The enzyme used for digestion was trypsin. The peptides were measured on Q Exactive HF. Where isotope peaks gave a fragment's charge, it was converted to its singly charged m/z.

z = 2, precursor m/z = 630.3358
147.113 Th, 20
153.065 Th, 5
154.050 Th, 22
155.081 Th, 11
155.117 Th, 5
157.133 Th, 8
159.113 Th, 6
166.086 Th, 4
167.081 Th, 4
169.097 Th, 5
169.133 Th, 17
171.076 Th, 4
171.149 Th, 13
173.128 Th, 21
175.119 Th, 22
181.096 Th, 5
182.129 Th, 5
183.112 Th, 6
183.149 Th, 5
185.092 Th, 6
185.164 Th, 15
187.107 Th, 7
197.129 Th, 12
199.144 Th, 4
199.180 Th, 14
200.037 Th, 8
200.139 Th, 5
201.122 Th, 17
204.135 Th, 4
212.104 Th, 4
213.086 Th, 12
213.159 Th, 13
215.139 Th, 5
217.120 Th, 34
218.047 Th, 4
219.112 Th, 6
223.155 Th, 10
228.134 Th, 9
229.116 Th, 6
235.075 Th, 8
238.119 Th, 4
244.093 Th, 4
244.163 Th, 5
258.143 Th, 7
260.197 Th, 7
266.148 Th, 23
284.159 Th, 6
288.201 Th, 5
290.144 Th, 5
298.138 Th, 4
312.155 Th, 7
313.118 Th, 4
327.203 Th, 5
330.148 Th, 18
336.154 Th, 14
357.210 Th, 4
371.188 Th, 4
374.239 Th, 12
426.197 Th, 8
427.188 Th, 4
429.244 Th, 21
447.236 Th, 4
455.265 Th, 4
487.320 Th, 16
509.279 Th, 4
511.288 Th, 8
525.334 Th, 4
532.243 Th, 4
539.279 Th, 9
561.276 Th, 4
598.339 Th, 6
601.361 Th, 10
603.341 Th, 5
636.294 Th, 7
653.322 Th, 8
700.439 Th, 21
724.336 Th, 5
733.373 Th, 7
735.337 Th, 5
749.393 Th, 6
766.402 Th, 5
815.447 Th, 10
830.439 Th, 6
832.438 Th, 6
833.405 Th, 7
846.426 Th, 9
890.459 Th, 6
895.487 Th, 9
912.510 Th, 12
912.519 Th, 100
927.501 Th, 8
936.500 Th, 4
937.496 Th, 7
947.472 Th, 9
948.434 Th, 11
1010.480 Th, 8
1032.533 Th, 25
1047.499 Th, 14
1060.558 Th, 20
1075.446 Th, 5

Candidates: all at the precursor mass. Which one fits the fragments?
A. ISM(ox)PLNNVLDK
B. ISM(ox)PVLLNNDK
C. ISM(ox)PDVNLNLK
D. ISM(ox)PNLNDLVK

It is C, ISM(ox)PDVNLNLK. Matches among the b and y ions: 4 for A, 4 for B, 9 for C and 4 for D.

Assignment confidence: high
Interpreted peaks: {"147.113": "y1", "173.128": "a2", "183.112": "b2-H2O", "201.122": "b2", "260.197": "y2", "284.159": "b3-CH4SO", "312.155": "internal-PDV", "327.203": "internal-VNL", "330.148": "b3-H2O", "357.210": "y3-NH3", "374.239": "y3", "426.197": "internal-PDVN", "487.320": "y4", "539.279": "internal-PDVNL", "598.339": "prec-CH4SO²⁺", "601.361": "y5", "653.322": "internal-PDVNLN", "700.439": "y6", "815.447": "y7", "895.487": "y8-NH3", "912.519": "y8"}